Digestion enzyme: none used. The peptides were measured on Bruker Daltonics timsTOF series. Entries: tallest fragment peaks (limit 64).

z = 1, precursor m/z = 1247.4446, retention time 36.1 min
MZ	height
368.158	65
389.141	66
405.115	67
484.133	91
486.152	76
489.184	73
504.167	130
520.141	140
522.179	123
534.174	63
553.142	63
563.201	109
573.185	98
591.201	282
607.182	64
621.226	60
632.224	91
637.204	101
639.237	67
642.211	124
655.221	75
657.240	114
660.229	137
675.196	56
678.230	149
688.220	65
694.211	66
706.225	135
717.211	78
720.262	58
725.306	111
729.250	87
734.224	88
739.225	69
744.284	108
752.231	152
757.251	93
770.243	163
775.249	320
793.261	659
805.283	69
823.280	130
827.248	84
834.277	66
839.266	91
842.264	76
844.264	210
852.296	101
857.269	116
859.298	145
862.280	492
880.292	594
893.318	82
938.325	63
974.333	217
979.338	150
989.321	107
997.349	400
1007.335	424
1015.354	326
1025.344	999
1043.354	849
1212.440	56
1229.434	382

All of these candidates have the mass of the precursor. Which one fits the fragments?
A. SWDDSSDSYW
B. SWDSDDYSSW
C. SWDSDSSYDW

A, sequence SWDDSSDSYW. Matched b and y ions: 12 for A, 7 for B and 7 for C.

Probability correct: 0.99
Ions assigned:
y2 368.158
b3 389.141
b4 504.167
a5 563.201
b5-H2O 573.185
b5 591.201
y5-H2O 639.237
y5 657.240
b6-H2O 660.229
b6 678.230
y6 744.284
b7-H2O 775.249
b7 793.261
a8 852.296
y7 859.298
b8-H2O 862.280
b8 880.292
y8 974.333
a9 1015.354
b9-H2O 1025.344
b9 1043.354
precursor-H2O 1229.434